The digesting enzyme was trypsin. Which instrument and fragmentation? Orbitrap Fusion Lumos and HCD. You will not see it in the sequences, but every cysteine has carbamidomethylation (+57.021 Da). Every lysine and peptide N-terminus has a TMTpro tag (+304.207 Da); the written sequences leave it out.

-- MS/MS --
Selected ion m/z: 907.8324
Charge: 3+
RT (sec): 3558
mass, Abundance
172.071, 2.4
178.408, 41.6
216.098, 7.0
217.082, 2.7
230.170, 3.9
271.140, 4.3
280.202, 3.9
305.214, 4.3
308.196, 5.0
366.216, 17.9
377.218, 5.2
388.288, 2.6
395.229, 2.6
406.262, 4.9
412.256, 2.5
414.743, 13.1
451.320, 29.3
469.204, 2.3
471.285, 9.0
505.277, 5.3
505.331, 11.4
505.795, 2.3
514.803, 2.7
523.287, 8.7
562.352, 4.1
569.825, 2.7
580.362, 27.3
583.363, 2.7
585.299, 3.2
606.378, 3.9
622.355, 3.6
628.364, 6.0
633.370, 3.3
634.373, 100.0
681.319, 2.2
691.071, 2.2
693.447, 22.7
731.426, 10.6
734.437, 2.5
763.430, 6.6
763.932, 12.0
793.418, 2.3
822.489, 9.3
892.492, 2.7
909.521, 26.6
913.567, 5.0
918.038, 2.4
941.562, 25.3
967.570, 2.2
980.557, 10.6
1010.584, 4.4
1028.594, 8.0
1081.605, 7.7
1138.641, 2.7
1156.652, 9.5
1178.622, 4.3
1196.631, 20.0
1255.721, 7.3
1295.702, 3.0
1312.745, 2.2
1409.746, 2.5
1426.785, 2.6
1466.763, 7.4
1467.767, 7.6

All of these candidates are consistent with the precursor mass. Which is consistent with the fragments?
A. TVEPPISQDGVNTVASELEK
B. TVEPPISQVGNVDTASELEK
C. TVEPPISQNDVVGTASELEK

B (TVEPPISQVGNVDTASELEK).

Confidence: 0.99
Identified fragments: {"172.071": "internal-GN", "216.098": "internal-SQ", "217.082": "internal-DT", "271.140": "internal-VGN", "305.214": "whole tag", "308.196": "internal-PPI", "395.229": "internal-PPIS", "406.262": "b1+", "451.320": "y1+", "505.331": "b2+", "523.287": "internal-PPISQ", "562.352": "y2-H2O+", "580.362": "y2+", "606.378": "a3+", "622.355": "internal-PPISQV", "634.373": "b3+", "693.447": "y3+", "731.426": "b4+", "822.489": "y4+", "892.492": "y5-NH3+", "909.521": "y5+", "913.567": "a6+", "941.562": "b6+", "980.557": "y6+", "1010.584": "b7-H2O+", "1028.594": "b7+", "1081.605": "y7+", "1138.641": "b8-H2O+", "1156.652": "b8+", "1178.622": "y8-H2O+", "1196.631": "y8+", "1255.721": "b9+", "1295.702": "y9+", "1312.745": "b10+", "1409.746": "y10+", "1426.785": "b11+", "1466.763": "y11+", "1467.767": "y11+ M+1"}